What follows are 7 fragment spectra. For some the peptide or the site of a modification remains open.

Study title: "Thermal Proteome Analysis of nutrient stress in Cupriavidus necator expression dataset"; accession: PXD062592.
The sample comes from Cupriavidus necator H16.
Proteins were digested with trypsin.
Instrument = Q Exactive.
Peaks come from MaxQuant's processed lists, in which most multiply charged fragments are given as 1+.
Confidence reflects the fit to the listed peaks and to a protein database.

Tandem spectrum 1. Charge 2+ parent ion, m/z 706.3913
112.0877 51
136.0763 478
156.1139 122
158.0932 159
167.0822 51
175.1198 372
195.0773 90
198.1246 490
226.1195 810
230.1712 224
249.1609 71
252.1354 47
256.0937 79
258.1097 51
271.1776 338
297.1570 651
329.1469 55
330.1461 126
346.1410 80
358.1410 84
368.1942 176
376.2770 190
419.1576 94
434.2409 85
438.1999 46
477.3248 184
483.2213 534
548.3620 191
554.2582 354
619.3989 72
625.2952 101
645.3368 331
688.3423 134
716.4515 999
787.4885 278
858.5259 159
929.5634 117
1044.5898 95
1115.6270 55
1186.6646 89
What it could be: none found
Precursor neutral mass: 1410.768 Da

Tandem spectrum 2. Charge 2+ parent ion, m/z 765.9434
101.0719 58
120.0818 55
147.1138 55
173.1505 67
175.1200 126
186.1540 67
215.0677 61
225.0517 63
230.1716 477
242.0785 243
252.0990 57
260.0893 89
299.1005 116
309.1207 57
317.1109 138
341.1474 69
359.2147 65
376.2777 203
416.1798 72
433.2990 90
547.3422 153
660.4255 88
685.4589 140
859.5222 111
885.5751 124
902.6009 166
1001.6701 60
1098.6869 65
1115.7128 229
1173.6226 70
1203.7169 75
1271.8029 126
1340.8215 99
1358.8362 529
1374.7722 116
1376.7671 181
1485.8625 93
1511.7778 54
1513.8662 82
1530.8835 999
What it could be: unassigned
Precursor neutral mass: 1529.872 Da

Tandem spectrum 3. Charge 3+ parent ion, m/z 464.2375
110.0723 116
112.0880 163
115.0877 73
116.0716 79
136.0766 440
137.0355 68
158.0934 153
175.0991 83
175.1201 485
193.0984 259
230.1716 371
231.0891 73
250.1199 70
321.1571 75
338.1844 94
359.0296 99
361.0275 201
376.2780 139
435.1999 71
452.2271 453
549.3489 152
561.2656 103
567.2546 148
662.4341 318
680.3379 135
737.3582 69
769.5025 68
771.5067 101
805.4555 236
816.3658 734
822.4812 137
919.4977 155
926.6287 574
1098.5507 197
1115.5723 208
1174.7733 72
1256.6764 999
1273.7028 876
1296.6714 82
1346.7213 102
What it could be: unidentified
Precursor neutral mass: 1389.691 Da

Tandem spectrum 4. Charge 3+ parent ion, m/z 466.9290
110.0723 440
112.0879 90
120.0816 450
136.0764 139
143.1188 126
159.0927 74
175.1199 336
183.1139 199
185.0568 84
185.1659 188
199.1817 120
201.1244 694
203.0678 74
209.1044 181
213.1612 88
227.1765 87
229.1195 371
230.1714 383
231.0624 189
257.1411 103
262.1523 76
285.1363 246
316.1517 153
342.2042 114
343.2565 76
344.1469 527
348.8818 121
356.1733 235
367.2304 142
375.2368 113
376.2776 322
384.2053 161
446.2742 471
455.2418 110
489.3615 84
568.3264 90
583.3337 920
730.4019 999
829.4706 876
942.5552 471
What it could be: no confident match
Precursor neutral mass: 1397.765 Da

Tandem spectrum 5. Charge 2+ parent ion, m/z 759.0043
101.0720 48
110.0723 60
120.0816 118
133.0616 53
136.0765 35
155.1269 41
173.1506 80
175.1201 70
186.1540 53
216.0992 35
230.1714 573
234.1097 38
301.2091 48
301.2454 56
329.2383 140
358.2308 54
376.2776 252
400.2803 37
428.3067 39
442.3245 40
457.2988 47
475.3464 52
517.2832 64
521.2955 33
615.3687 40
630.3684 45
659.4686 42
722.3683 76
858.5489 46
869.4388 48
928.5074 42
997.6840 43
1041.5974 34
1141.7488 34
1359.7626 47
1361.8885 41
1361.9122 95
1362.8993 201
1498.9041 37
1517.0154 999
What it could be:
1. [TMT6plex]-AK[TMT6plex]AEGLLK[TMT6plex] - tentative
Precursor neutral mass: 1515.994 Da
Annotation: 1517.02 prec, 230.17 intact tag, 376.28 y1, 301.21 b1, 858.55 b4, 659.47 y4, 1141.75 b7

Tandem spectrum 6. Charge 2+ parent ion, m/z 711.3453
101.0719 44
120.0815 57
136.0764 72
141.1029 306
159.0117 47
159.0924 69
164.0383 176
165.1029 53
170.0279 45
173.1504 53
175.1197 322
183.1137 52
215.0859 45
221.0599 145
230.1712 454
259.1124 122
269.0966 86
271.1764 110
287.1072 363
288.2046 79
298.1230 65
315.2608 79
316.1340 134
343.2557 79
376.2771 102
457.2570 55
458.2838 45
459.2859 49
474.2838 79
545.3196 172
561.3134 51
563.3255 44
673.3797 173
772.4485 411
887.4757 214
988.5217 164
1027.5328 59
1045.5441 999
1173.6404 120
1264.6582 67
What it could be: no peptide assigned
Precursor neutral mass: 1420.676 Da

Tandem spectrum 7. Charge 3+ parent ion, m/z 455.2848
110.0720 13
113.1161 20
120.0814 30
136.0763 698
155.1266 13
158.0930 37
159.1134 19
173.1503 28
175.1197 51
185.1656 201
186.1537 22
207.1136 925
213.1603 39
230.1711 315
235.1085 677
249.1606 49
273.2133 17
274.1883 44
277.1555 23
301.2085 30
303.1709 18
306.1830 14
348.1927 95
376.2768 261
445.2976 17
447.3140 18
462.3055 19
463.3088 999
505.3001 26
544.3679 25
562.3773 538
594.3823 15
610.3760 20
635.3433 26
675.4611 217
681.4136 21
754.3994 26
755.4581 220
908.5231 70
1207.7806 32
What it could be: no reliable match
Precursor neutral mass: 1362.833 Da